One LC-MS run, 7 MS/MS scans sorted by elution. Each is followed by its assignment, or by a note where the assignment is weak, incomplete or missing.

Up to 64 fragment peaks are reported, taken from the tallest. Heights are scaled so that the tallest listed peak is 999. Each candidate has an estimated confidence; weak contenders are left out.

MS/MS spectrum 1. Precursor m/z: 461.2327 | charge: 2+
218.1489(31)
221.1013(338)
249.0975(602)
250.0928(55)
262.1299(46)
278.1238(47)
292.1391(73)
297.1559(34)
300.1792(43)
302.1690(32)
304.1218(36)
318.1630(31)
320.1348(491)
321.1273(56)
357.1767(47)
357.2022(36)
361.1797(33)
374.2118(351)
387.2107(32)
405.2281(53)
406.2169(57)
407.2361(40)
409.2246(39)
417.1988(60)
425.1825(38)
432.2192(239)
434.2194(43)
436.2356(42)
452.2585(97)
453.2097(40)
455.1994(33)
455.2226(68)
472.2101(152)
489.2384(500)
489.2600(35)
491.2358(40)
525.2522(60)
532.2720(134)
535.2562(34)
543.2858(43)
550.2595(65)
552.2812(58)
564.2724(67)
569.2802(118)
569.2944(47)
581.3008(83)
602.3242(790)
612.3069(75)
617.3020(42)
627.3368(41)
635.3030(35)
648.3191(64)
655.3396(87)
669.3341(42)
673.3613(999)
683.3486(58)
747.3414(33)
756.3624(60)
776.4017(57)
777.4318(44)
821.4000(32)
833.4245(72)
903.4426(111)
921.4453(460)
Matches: {"[Glu->pyro-Glu]-EHALDQAR": "long shot, 35%"}
Annotated peaks:
- 374.2118: y(3)
- 489.2384: y(4)
- 602.3242: y(5)
- 673.3613: y(6)
- 249.0975: b(2)
- 320.1348: b(3)
- 747.3414: b(7)
- 472.2101: y(4)-NH3
- 221.1013: a(2)
- 292.1391: a(3)
- 921.4453: p
- 357.1767: int(LDQ)

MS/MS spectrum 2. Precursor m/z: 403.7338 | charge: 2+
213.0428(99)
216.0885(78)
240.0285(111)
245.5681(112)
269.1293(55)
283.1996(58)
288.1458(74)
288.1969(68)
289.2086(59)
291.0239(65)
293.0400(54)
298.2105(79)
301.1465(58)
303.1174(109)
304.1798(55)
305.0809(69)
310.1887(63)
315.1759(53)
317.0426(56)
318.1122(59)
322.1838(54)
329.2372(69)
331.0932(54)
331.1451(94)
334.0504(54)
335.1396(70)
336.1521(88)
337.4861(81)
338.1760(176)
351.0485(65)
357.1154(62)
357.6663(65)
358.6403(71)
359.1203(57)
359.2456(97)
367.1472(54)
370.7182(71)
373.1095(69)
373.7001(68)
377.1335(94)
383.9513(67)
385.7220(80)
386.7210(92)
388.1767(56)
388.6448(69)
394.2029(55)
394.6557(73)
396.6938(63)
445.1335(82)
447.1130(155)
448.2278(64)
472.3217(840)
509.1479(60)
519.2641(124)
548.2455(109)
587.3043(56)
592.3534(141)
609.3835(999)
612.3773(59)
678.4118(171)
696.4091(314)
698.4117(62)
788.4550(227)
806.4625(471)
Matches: {"QS[Dehydrated]HLAIR": "likely, 80%"}
Annotated peaks:
- 288.1969: y(2)
- 359.2456: y(3)
- 472.3217: y(4)
- 609.3835: y(5)
- 678.4118: y(6)
- 335.1396: b(3)
- 448.2278: b(4)
- 519.2641: b(5)
- 592.3534: y(5)-NH3
- 318.1122: b(3)-NH3
- 806.4625: p
- 298.2105: int(LAI)
- 322.1838: int(HLA)

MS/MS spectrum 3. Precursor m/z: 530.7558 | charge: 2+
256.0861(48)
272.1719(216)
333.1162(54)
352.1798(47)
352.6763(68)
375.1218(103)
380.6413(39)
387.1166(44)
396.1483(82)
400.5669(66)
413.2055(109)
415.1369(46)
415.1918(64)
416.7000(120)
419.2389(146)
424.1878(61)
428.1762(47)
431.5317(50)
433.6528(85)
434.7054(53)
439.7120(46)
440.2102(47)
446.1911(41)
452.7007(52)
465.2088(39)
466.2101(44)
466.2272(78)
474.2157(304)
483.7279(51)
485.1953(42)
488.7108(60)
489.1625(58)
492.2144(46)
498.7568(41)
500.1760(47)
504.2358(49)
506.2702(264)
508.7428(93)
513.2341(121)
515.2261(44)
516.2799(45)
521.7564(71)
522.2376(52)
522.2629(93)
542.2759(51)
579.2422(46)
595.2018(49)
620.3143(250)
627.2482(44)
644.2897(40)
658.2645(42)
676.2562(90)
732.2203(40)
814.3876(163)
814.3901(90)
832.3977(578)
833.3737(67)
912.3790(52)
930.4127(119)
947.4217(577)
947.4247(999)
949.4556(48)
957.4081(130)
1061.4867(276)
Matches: {"IDET[Dehydrated]NSFPR": "likely, 70%", "IDE[Dehydrated]TNSFPR": "long shot, 15%"}
Same sequence; the site is what is uncertain.
Annotated peaks (best match):
- 272.1719: y(2)
- 419.2389: y(3)
- 506.2702: y(4)
- 620.3143: y(5)
- 352.1798: y(6)++
- 832.3977: y(7)
- 416.7000: y(7)++
- 947.4217: y(8)
- 474.2157: y(8)++
- 814.3876: y(7)-H2O
- 465.2088: y(8)-H2O++
- 521.7564: p-H2O++
- 522.2376: p-NH3++
- 522.2629: p-H2O++ isotope

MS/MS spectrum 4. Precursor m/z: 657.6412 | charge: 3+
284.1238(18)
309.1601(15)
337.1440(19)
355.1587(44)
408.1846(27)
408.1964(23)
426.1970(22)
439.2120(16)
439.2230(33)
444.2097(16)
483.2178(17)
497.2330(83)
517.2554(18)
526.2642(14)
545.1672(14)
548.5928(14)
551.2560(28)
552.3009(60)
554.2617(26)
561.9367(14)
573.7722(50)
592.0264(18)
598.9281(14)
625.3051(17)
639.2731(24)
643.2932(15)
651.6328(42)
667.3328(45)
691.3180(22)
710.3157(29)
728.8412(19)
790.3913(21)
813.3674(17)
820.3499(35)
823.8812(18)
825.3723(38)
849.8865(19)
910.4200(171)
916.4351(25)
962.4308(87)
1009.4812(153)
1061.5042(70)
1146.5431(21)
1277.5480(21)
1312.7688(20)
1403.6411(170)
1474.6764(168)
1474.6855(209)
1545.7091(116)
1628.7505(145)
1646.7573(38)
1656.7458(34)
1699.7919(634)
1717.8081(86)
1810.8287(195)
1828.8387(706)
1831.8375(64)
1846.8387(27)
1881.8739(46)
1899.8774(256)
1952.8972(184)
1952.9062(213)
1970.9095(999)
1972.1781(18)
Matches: {"AAE[Dehydrated]ATAAGAEHVGADDLYEK": "likely, 75%", "AAEAT[Dehydrated]AAGAEHVGADDLYEK": "long shot, 5%"}
Same sequence; the site is what is uncertain.
Annotated peaks (best match):
- 439.2230: y(3)
- 552.3009: y(4)
- 667.3328: y(5)
- 910.4200: y(8)
- 1009.4812: y(9)
- 1146.5431: y(10)
- 573.7722: y(10)++
- 1403.6411: y(13)
- 1474.6764: y(14)
- 1545.7091: y(15)
- 1646.7573: y(16)
- 823.8812: y(16)++
- 1717.8081: y(17)
- 1828.8387: y(18)
- 1899.8774: y(19)
- 426.1970: b(5)
- 497.2330: b(6)
- 625.3051: b(8)
- 825.3723: b(10)
- 962.4308: b(11)
- 1061.5042: b(12)
- 710.3157: b(16)++
- 728.8412: y(14)-H2O++
- 1628.7505: y(16)-H2O
- 1699.7919: y(17)-H2O
- 1810.8287: y(18)-H2O
- 1881.8739: y(19)-H2O
- 408.1846: b(5)-H2O
- 651.6328: p-H2O+++
- 1970.9095: p
- 284.1238: int(E[Dehydrated]AT)
- 355.1587: int(AE[Dehydrated]AT)

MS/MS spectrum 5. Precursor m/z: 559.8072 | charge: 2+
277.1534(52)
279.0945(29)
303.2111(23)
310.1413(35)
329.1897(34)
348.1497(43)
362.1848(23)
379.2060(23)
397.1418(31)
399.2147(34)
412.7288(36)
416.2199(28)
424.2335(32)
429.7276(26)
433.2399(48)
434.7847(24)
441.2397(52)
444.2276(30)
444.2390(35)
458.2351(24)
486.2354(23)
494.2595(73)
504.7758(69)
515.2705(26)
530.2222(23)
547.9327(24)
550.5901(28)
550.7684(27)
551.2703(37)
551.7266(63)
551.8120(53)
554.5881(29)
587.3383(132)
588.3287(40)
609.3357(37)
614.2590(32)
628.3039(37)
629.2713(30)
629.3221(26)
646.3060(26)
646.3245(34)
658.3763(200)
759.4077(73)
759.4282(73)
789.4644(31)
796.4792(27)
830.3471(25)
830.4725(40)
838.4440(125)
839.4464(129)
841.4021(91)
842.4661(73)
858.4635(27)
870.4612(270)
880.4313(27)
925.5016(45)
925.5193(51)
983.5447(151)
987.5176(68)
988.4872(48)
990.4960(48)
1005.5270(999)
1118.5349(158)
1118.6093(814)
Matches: {"IYT[Dehydrated]TAPETLK": "very likely, 85%"}
Annotated peaks:
- 587.3383: y(5)
- 658.3763: y(6)
- 759.4282: y(7)
- 842.4661: y(8)
- 1005.5270: y(9)
- 277.1534: b(2)
- 629.3221: b(6)
- 412.7288: y(8)-H2O++
- 987.5176: y(9)-H2O
- 988.4872: y(9)-NH3
- 494.2595: y(9)-H2O++
- 841.4021: b(8)-H2O
- 1118.6093: p

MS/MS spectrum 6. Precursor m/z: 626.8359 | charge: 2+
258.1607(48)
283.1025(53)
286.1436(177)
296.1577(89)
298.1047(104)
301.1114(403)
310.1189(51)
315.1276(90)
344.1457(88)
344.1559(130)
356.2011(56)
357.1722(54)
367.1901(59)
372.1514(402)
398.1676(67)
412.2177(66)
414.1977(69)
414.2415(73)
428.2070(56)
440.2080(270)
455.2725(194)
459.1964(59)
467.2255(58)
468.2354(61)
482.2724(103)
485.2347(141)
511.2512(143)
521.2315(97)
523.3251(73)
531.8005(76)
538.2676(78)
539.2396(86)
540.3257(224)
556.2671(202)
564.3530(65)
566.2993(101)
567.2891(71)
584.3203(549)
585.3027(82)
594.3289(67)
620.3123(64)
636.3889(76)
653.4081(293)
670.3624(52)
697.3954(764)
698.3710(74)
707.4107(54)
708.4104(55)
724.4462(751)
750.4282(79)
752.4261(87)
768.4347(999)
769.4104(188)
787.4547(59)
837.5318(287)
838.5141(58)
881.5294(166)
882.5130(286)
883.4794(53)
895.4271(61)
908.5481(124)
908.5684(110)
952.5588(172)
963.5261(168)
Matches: none found

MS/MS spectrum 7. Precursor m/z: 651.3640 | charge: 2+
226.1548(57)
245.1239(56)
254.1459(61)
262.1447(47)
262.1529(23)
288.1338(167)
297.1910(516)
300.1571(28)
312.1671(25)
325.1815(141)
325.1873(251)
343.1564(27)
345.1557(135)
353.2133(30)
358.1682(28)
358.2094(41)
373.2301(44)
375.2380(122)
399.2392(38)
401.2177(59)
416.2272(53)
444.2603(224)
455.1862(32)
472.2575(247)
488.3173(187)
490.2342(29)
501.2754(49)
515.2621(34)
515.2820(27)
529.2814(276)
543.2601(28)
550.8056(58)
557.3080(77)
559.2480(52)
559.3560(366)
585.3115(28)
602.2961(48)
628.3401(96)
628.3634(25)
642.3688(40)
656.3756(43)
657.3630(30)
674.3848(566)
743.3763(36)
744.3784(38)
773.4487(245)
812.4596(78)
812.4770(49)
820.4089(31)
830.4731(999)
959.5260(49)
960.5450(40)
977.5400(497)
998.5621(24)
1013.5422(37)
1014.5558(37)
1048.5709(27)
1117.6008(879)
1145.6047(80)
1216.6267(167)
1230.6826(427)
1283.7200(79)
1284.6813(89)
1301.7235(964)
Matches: {"ALS[Dehydrated]AFGVDAIISR": "very likely, 85%"}
Annotated peaks:
- 262.1529: y(2)
- 375.2380: y(3)
- 488.3173: y(4)
- 559.3560: y(5)
- 674.3848: y(6)
- 773.4487: y(7)
- 830.4731: y(8)
- 977.5400: y(9)
- 1048.5709: y(10)
- 1117.6008: y(11)
- 1230.6826: y(12)
- 254.1459: b(3)
- 325.1873: b(4)
- 472.2575: b(5)
- 529.2814: b(6)
- 628.3401: b(7)
- 743.3763: b(8)
- 245.1239: y(2)-NH3
- 358.2094: y(3)-NH3
- 656.3756: y(6)-H2O
- 657.3630: y(6)-NH3
- 812.4596: y(8)-H2O
- 959.5260: y(9)-H2O
- 226.1548: a(3)
- 297.1910: a(4)
- 444.2603: a(5)
- 642.3688: p-H2O++
- 1301.7235: p
- 288.1338: int(S[Dehydrated]AF)
- 300.1571: int(DAI)
- 345.1557: int(S[Dehydrated]AFG)
- 401.2177: int(LS[Dehydrated]AF)

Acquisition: Taxon: Caulobacter vibrioides NA1000. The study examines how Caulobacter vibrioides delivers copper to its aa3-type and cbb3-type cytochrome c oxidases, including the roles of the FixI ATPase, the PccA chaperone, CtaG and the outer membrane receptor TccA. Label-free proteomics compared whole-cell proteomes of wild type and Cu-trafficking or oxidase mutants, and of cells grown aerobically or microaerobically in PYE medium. Washed cell pellets lysed by pressure disruption with 0.01% SDS; FASP with DTT/iodoacetamide and overnight trypsin digestion; nanoElute C18 25 cm nano-LC coupled to timsTOF Pro, DDA-PASEF, Mascot search. Conditions of this sample: strain: NA1000; material: whole cells. Peptides were generated by digestion with trypsin. Instrument | timsTOF Pro.